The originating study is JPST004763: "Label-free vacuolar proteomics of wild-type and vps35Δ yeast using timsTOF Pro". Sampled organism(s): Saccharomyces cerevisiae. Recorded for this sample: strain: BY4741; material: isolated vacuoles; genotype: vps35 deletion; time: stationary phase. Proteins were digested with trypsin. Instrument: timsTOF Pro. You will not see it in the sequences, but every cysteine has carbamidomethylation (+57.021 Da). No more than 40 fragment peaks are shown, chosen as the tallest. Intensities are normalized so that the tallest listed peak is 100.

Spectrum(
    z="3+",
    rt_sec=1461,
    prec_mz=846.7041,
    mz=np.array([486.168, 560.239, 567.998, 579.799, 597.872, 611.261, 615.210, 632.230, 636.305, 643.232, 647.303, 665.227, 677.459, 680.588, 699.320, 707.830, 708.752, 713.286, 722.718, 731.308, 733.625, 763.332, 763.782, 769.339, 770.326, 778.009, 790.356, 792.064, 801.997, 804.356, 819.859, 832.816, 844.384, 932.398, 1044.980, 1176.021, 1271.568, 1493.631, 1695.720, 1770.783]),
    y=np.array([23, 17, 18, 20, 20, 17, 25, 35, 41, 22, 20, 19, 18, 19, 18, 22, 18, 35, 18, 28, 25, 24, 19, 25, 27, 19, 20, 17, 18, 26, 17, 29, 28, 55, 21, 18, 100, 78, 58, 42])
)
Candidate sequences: {"GNEMAEVLM[Oxidation]EFPELYTEM[Oxidation]SGTK": "90%"}
Calculated mass: 2537.1012 Da | Mass error: -4.2 ppm | Share of listed intensity explained: 44% | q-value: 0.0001 | From protein: V-type proton ATPase catalytic subunit A (VMA1, P17255) | Measured neutral mass: 2537.090 Da | Residues the ladder does not order: G1-E6, M9-F11, P12-E13, T16-K22
Peak assignments:
- 769.339: y7
- 932.398: y8
- 1271.568: y11
- 636.305: y11(2+)
- 632.230: b6
- 731.308: b7
- 844.384: b8
- 1493.631: b13
- 1044.980: y18-18(2+)
- 486.168: b5-17
- 615.210: b6-17
- 713.286: b7-18